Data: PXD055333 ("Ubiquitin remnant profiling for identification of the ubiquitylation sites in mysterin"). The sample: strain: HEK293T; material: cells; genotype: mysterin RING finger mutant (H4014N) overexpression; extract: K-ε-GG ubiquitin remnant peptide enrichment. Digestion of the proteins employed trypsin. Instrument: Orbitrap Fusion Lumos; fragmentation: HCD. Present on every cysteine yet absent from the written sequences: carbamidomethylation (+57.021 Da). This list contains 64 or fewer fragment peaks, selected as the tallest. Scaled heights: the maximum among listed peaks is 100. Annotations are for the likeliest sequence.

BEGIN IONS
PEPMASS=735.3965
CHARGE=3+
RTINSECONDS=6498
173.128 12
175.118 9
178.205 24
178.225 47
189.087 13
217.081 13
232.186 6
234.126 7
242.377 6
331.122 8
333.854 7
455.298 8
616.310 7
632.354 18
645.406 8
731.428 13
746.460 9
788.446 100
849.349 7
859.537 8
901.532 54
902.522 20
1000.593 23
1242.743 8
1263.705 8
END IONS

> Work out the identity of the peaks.
  175.118 y1 +R
  632.354 y5
  731.428 y6 +V
  788.446 y7 +G
  901.532 y8 +L
  1000.593 y9 +V
  1242.743 y10 +K(gg)
  217.081 b2 +SE
  331.122 b3 +N
  849.349 b7
  189.087 a2
  455.298 LK(gg)V internal

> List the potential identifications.
SENFEELLK(gg)VLGVNVMLR [near certain]

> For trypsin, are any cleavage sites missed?
No site was missed.

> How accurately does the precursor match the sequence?
Calculated m/z 735.3963 implies an error of +0.3 ppm.

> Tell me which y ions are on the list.
y1, y5, y6, y7, y8, y9 and y10.

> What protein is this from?
Cellular retinoic acid-binding protein 2 (CRABP2, P29373), residues 13 to 30.